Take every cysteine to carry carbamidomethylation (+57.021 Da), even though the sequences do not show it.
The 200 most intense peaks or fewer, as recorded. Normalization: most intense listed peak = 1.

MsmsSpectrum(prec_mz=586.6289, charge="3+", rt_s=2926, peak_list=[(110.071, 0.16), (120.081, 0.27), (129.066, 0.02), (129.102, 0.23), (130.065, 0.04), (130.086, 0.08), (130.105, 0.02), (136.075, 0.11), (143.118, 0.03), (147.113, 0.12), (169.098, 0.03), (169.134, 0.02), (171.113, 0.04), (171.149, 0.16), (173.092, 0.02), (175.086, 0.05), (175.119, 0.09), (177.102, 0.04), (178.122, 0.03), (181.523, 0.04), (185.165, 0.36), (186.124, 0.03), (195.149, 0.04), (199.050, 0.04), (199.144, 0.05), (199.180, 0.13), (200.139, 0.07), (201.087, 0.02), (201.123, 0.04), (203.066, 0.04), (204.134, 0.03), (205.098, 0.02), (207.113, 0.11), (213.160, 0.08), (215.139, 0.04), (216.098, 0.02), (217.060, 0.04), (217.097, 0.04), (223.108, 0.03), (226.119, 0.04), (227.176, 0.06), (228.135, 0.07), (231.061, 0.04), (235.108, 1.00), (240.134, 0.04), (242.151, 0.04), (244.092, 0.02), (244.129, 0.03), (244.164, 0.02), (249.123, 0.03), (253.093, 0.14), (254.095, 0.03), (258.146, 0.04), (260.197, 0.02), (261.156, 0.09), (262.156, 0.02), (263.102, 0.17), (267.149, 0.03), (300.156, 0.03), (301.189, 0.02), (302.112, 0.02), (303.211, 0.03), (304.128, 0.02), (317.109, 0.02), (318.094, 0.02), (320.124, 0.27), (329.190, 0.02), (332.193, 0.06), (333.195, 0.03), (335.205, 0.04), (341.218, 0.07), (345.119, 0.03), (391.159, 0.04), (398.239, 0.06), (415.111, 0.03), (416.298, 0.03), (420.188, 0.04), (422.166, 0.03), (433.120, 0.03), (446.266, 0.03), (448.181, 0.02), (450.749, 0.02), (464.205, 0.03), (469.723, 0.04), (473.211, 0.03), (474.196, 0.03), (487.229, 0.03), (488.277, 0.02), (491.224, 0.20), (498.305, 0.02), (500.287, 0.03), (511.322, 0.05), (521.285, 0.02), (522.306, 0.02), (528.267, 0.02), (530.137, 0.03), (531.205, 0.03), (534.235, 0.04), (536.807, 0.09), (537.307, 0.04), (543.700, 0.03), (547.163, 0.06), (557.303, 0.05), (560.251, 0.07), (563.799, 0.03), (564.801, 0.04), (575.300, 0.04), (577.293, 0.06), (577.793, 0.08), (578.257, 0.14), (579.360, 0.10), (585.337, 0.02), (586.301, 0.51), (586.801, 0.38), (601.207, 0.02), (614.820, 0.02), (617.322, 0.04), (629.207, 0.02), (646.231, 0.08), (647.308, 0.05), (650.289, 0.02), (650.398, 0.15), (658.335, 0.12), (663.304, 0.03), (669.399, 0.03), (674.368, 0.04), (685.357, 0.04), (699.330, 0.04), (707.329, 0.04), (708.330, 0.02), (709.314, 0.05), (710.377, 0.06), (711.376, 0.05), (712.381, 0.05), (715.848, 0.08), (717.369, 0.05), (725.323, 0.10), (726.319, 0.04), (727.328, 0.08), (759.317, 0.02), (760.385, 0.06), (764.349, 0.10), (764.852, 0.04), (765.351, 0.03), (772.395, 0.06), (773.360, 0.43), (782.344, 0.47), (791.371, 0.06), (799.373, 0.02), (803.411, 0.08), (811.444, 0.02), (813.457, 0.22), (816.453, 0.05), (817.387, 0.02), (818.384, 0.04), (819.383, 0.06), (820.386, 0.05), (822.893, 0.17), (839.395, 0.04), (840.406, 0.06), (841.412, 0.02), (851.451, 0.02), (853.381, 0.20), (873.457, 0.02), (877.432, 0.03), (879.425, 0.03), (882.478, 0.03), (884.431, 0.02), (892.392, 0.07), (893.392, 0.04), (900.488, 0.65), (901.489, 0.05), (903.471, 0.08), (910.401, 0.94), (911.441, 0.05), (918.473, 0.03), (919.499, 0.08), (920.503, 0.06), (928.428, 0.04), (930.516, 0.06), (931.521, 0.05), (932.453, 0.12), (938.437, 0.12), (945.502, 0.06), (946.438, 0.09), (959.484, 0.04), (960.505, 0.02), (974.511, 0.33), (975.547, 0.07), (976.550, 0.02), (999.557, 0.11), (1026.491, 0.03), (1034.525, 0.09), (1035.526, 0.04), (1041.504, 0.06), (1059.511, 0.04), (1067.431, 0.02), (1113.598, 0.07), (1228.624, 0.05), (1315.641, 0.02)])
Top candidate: IVDDSDNVSYAYLRK
Reliability: 99%
Modifications: none; Molecular formula: C77H120N20O27; Monoisotopic mass: 1756.8632 Da; Explained intensity: 24%; Bonds covered: 14 of 14; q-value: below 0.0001; Source protein: Inactive heme oxygenase 2 (KIW84_060302, A0A9D4W1Y8); Location: 138-152; Species: Pisum sativum; Residues the ladder does not order: none
Fragment ions:
mz,ion
129.102,y1-H2O
130.086,y1-NH3
130.105,y1-H2O isotope
136.075,Y immonium
147.113,y1
185.165,a2
195.149,b2-H2O
200.139,y3-NH3++
213.160,b2
303.211,y2
317.109,SDN internal
318.094,DDS internal
416.298,y3
433.120,DDSD internal
450.749,y7++
500.287,y8++
557.303,y9++
579.360,y4
614.820,y10++
650.398,y5
658.335,y11++
707.329,y12-NH3++
715.848,y12++
759.317,b7
764.349,y13-H2O++
764.852,y13-H2O++ isotope
765.351,y13-H2O++ 2nd isotope
773.360,y13++
813.457,y6
822.893,y14++
882.478,y7-H2O
900.488,y7
901.489,y7 isotope
999.557,y8
1113.598,y9
1228.624,y10

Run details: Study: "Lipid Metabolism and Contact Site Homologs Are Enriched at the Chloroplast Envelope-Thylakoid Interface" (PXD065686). The specimen is from Lathyrus oleraceus. Conditions of this sample: material: chloroplast membrane fraction; extract: sucrose gradient membrane fraction, in-gel tryptic digest. Cleaved with trypsin. The instrument used was Orbitrap Eclipse.